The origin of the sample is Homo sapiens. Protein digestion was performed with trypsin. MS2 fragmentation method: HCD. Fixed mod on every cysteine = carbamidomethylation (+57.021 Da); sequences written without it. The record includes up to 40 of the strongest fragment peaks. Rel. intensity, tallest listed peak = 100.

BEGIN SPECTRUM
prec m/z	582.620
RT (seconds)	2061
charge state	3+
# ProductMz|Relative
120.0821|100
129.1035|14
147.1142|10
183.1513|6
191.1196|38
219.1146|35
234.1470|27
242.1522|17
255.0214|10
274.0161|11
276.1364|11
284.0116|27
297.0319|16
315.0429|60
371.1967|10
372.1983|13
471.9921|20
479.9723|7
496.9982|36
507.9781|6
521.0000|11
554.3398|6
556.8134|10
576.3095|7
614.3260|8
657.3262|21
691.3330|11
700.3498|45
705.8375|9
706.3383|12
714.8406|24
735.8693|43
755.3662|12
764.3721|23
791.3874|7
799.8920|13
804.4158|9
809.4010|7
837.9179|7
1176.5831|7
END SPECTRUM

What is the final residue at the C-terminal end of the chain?
K = lysine.

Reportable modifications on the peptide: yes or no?
Yes, it has deamidation on N4.

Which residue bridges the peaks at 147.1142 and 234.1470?
Gap of 87.0328 observed, consistent with residue mass 87.0320 for serine (S).

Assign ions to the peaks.
Imm-F = 120.08; y1-18 = 129.10; y1 = 147.11; a2 = 191.12; b2 = 219.11; y2 = 234.15; y5 = 576.31; y11^2 = 657.33; y6 = 691.33; y12-18^2 = 705.84; y12-18^2 iso1 = 706.34; y12^2 = 714.84; y13-18^2 = 755.37; y13^2 = 764.37; y14-17^2 = 791.39; y14^2 = 799.89; y7 = 804.42; y10 = 1176.58

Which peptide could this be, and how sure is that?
{"FAVN[Deamidated]HDEKLDLNDSK": "almost certain"}

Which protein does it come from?
Rho GTPase-activating protein 12 (ARHGAP12, Q8IWW6), residues 705 to 719.

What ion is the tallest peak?
The ion Imm-F gives the peak at m/z 120.0821; it corresponds to the immonium ion of phenylalanine.

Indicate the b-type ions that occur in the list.
b2.